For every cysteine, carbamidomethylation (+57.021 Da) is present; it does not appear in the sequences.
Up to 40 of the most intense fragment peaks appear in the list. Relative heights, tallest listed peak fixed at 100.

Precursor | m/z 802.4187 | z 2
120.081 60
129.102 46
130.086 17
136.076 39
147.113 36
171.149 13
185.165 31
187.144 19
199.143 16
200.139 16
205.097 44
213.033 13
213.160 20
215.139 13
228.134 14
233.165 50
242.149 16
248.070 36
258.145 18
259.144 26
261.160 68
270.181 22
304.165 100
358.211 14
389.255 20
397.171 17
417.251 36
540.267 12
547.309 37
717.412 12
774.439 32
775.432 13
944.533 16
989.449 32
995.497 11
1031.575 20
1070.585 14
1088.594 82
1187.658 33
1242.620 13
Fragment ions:
m/z 147.113: y1
m/z 540.267: y4
m/z 989.449: y9
m/z 261.160: b2
m/z 129.102: y1-H2O
m/z 130.086: y1-NH3
m/z 258.145: y2-H2O
m/z 233.165: a2
m/z 228.134: internal GIG
m/z 242.149: internal LAG
m/z 120.081: immonium F
m/z 136.076: immonium Y
Plausible peptides:
* LFLAGIGSAAYTYEK 0.90
Formula: C76H114N16O22; Theoretical neutral mass: 1602.8294 Da; Mass error: -4.1 ppm; Intensity explained: 36%; Cleavages seen: 4 of 14; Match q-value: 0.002; Precursor neutral mass: 1602.823 Da
Likely co-fragmented peptide: FGVLVGSGIGGIGTIEK, charge 2, m/z 802.46; its peaks: b2 205.097, b3 304.165, b4 417.251, y5 547.309, y7 717.412, y8 774.439, y11 1031.575, y12 1088.594, y13 1187.658

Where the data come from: Recorded for this sample: organism: Clostridium kluyveri-dominated enrichment culture; material: cell pellet; medium: mineral medium. The digesting enzyme was trypsin. Data were collected with HCD fragmentation on Q Exactive.